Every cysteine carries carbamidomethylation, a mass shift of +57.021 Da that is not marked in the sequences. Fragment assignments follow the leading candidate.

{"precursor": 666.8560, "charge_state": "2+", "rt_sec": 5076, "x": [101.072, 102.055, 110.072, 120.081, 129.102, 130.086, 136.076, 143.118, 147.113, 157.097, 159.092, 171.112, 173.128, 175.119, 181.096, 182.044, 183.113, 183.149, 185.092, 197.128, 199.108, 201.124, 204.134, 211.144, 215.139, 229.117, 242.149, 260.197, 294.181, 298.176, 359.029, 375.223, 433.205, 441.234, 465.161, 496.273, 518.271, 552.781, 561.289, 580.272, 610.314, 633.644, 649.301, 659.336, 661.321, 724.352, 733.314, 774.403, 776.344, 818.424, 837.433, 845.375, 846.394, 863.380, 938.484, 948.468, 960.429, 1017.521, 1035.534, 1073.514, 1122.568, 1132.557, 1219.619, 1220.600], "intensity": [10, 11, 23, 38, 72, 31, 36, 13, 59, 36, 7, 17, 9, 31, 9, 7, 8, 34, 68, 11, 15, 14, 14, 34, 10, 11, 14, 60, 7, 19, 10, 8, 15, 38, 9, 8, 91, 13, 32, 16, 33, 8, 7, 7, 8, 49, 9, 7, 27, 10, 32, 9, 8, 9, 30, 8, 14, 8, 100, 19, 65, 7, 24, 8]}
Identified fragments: nothing assigned
Hits: unknown
Neutral mass: 1331.697 Da

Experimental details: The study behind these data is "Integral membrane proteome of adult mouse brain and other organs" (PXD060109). Source species: Mus musculus. Sample conditions: genotype: wild type; material: intestine; extract: integral membrane fraction (carbonate-extracted); time: adult. Proteolytic enzyme: trypsin.